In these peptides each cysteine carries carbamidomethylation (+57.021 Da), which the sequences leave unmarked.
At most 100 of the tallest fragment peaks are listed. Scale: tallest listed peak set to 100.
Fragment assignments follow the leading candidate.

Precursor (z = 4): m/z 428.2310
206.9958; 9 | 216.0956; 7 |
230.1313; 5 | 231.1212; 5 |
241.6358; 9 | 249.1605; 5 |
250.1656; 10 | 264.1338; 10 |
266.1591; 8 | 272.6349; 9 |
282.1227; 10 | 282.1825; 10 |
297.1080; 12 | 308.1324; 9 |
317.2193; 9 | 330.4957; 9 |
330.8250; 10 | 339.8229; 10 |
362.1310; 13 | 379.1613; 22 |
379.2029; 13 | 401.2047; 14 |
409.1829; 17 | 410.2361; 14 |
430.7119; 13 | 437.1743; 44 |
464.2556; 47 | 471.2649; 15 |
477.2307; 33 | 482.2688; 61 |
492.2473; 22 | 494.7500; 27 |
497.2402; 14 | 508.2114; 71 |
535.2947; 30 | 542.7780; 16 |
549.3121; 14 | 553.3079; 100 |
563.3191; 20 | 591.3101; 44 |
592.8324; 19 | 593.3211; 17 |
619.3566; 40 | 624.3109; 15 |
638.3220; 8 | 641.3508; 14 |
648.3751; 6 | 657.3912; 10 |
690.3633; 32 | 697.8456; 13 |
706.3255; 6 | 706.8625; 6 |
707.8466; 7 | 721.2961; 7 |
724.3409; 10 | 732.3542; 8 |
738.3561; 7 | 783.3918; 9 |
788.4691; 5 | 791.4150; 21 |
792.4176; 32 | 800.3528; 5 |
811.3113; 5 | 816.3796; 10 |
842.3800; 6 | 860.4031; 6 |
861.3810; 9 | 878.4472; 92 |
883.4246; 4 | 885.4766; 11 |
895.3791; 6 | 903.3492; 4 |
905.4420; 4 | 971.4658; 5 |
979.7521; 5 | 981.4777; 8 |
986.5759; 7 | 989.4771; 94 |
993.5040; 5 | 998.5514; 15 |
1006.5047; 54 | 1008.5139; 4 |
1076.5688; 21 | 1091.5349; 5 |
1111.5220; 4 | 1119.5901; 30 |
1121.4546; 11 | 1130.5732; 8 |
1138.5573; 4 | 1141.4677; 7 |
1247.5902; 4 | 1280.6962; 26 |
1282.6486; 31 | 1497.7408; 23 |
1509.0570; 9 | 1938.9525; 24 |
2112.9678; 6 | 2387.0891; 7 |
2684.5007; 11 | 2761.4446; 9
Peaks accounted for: 482.2688 is y4, 241.6358 is y4(2+), 553.3079 is y5 +A, 690.3633 is y6 +H, 791.4150 is y7 +T, 878.4472 is y8 +S, 1006.5047 is y9 +Q, 1119.5901 is y10 +L, 1282.6486 is y11 +Y, 1497.7408 is y13 +SQ, 591.3101 is b5, 266.1591 is y2-H2O, 464.2556 is y4-H2O, 535.2947 is y5-H2O, 989.4771 is y9-NH3, 494.7500 is y9-H2O(2+), 282.1825 is b3-H2O, 410.2361 is b4-H2O, 563.3191 is a5, 216.0956 is internal SQ, 379.1613 is internal SQY, 492.2473 is internal ISQY
Proposed peptides:
* VISQYLQSTHAPTHK: very strong, 99%
Mods: none
Formula: C76H120N22O23
Monoisotopic mass: 1708.8897 Da
Mass error: +3.1 ppm
Share of listed intensity explained: 47%
Cleavages seen: 9 of 14
Protein: Poly [ADP-ribose] polymerase 2 (Parp2, O88554)
Position in protein: 357-371
Protein's organism: Mus musculus
Precursor neutral mass: 1708.895 Da
Stretches of unproven order: V1-I2, S3-Q4, P12-K15

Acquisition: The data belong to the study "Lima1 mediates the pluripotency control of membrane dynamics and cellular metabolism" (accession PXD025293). The biological material was derived from Mus musculus. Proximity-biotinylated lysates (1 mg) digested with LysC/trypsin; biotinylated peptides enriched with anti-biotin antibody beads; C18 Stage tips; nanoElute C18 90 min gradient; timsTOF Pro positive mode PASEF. The sample: treatment: proximity-dependent biotinylation of Lima1 interactors; extract: anti-biotin antibody enrichment of biotinylated peptides. Protein digestion was performed with trypsin. Recorded on timsTOF Pro. The peak lists were processed by MaxQuant, which moves fragments of known charge to their 1+ m/z.